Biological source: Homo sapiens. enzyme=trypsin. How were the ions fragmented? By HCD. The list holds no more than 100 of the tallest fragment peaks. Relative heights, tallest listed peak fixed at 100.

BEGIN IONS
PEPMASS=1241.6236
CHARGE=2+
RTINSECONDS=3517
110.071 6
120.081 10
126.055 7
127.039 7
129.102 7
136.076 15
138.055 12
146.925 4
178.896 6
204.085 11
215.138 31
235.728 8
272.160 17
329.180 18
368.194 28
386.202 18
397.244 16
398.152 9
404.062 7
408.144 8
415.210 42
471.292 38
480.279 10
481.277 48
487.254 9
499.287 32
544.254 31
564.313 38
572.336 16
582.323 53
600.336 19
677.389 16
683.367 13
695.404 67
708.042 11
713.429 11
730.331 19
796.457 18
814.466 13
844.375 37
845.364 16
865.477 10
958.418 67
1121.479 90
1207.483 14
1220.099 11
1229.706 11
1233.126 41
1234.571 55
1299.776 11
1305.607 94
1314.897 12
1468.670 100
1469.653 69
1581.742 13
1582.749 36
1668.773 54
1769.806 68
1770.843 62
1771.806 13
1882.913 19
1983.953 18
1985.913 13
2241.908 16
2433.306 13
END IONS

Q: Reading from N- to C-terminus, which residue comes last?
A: Lysine, symbol K.

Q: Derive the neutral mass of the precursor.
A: 2481.233 Da; that is (m/z − 1.00728) times 2.

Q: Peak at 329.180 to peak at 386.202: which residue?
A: The separation is 57.022, consistent with glycine (G) at residue mass 57.021.

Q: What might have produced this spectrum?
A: GGLTGLTLTSLYALYNNWEHMK 0.99

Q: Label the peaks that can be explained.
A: y3 = 415.210, y4 = 544.254, y5 = 730.331, y6 = 844.375, y7 = 958.418, y8 = 1121.479, y9 = 1234.571, y10 = 1305.607, y11 = 1468.670, y12 = 1581.742, y13 = 1668.773, y14 = 1769.806, y15 = 1882.913, y16 = 1983.953, b4 = 329.180, b5 = 386.202, b6 = 499.287, b7 = 600.336, b8 = 713.429, b9 = 814.466, y1-H2O = 129.102, b5-H2O = 368.194, b6-H2O = 481.277, b7-H2O = 582.323, b8-H2O = 695.404, b9-H2O = 796.457, a6 = 471.292, a7 = 572.336, p-NH3++ = 1233.126, internal-LT = 215.138, internal-GLT = 272.160, imm(H) = 110.071, imm(Y) = 136.076